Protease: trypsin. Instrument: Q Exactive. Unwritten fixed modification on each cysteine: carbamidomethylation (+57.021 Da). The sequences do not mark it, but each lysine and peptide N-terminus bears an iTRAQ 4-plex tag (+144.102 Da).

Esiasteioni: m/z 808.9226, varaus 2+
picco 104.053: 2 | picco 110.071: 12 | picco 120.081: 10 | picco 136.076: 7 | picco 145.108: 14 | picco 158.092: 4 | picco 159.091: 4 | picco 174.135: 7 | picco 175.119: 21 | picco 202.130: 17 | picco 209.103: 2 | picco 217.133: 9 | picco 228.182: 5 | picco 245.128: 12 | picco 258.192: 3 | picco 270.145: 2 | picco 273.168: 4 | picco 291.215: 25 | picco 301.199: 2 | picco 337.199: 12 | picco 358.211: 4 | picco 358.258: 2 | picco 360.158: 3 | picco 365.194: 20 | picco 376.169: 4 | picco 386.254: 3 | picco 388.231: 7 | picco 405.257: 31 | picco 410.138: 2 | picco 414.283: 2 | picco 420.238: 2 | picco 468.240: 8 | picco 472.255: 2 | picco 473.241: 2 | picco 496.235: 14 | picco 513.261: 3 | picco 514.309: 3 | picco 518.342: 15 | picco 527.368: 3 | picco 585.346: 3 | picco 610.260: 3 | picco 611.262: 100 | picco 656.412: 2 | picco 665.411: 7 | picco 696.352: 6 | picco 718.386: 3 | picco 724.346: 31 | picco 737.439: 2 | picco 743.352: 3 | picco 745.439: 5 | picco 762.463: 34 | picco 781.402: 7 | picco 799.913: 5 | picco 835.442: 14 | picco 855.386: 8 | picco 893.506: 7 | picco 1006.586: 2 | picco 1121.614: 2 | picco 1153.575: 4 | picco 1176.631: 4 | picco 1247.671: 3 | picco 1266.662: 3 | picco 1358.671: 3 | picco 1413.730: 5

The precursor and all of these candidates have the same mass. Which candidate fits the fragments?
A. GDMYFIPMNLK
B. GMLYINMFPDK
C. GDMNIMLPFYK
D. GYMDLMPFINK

D, sequence GYMDLMPFINK.

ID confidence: confident, 99%
Peaks accounted for: 104.05: immonium M, 120.08: immonium F, 136.08: immonium Y, 145.11: intact tag, 174.14: a1, 202.13: b1, 217.13: int PF-CO, 245.13: int PF, 291.22: y1, 337.20: a2, 358.21: int PFI, 360.16: int MDL, 365.19: b2, 376.17: int MPF, 388.23: y2-NH3, 405.26: y2, 410.14: int YMD, 468.24: a3, 472.26: int PFIN, 496.24: b3, 518.34: y3, 611.26: b4, 665.41: y4, 696.35: a5, 724.35: b5, 745.44: y5-NH3, 762.46: y5, 799.91: parent-H2O(2+), 855.39: b6, 893.51: y6, 1006.59: y7, 1121.61: y8